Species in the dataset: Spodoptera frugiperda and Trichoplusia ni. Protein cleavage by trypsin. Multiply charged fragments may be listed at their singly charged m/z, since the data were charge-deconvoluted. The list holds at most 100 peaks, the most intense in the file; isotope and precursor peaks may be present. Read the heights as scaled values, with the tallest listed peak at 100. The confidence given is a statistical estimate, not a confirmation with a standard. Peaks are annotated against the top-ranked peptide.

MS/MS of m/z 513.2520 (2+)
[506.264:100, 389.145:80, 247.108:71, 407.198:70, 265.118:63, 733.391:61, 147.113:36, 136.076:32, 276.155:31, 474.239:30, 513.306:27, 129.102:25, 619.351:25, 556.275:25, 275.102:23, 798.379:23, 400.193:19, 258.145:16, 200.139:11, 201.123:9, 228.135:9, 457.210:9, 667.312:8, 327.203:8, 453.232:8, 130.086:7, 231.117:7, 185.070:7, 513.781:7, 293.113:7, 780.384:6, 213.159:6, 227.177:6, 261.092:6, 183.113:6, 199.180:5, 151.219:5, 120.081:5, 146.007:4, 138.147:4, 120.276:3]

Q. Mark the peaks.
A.
147.113,y1
276.155,y2
407.198,y3
506.264,y4
619.351,y5
733.391,y6
293.113,b2
129.102,y1-H2O
130.086,y1-NH3
258.145,y2-H2O
275.102,b2-H2O
389.145,b3-H2O
265.118,a2
200.139,int(NI-CO)
213.159,int(IV)
228.135,int(NI)
231.117,int(VM)
261.092,int(ME)
327.203,int(NIV)
136.076,imm(Y)

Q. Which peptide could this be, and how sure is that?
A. EYNIVMEK
Confidence: 99%
Other contenders: -

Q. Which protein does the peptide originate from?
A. Golgin subfamily A member 4-like isoform X1 (LOC113492689, A0A7E5VCV9, Trichoplusia ni), residues 1136 to 1143.

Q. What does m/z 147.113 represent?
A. m/z 147.113 = y1; the last residue (K), charge 1+.

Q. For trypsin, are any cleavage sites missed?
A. Zero.